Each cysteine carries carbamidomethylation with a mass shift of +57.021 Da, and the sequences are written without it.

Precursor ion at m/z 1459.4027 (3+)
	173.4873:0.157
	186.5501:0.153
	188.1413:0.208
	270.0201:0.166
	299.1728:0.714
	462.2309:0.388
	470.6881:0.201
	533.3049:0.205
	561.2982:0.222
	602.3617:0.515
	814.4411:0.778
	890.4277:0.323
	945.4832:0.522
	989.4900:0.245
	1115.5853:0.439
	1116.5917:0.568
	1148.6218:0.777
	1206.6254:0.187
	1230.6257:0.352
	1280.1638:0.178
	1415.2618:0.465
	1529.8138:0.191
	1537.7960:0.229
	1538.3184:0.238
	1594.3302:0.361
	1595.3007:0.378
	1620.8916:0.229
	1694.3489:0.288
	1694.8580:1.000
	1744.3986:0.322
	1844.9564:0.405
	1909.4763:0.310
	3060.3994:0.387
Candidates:
1. GLQYVEAEVSINEDGTLFDGRPIESLSLIDAVMPDVVQTR (90%)
PTMs: none
Calculated monoisotopic mass: 4375.1893 Da
Error: -0.7 ppm
Share of listed intensity explained: 67%
Source protein: F-box-like/WD repeat-containing protein TBL1XR1 (Tbl1xr1, Q8BHJ5)
Identified fragments:
* 299.1728 = b3
* 462.2309 = b4
* 533.3049 = a5
* 561.2982 = b5
* 602.3617 = y5
* 814.4411 = y7
* 890.4277 = b8
* 945.4832 = y8
* 989.4900 = b9
* 1115.5853 = y10
* 1116.5917 = y10+i
* 1148.6218 = y21(2+)
* 1230.6257 = y11
* 1415.2618 = y26(2+)
* 1594.3302 = y29(2+)
* 1694.3489 = y31(2+)
* 1694.8580 = y31(2+)+i

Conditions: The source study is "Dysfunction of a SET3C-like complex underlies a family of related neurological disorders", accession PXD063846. Sampled organism(s): Mus musculus. The sample: strain: Flp-In T-REx 293; material: cells; genotype: TBLR1 knockout; treatment: bait: wild-type TBLR1-mCherry. The proteins had been digested by trypsin. The technique used to fragment the peptides was HCD.